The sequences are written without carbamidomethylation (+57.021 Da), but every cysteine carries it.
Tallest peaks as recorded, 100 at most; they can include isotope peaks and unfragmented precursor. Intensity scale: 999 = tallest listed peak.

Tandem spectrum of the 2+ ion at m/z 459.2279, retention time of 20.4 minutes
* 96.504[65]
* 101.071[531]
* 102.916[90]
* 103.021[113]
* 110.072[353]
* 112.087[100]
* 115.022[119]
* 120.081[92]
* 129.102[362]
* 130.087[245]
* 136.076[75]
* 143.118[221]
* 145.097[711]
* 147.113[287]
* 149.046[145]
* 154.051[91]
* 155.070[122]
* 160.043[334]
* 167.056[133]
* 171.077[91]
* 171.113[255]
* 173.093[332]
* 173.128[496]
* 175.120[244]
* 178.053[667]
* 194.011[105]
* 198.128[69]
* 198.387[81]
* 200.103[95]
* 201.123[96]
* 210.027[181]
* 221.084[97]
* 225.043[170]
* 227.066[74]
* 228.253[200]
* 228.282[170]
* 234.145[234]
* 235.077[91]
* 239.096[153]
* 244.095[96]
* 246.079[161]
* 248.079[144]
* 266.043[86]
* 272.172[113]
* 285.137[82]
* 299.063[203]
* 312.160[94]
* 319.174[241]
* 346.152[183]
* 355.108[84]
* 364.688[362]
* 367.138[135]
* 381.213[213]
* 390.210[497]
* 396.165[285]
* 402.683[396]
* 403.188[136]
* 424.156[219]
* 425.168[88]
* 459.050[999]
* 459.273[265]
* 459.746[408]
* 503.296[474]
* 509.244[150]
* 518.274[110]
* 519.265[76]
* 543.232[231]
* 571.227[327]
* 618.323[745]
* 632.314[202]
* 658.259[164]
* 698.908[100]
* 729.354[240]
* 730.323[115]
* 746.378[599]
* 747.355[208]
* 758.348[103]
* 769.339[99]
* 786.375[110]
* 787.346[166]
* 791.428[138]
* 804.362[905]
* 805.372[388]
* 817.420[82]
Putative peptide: LGDNHFSK
Conf.: 0.99
Modified residues: none
Calculated mass: 916.4403 Da
Precursor error: +1.1 ppm
Matched intensity: 26%
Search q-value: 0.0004
Interpreted peaks:
y7 804.362
y7++ 402.683
y7 isotope 805.372
y1-H2O 129.102
Imm-H 110.072
y1 147.113
b2 171.113
y1-NH3 130.087
y2 234.145
a2 143.118
int. GDNH 424.156
y3 381.213
y5 632.314
y7-NH3 787.346
y7++ isotope 403.188
int. DNH 367.138
y6-NH3 730.323
y4 518.274
Imm-F 120.081

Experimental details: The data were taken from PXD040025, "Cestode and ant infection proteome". Species sampled: Temnothorax nylanderi. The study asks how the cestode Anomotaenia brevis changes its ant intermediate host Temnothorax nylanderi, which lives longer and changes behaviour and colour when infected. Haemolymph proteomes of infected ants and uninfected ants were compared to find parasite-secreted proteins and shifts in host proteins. Peptides were generated by digestion with trypsin. Instrument and fragmentation method: Q Exactive HF, HCD.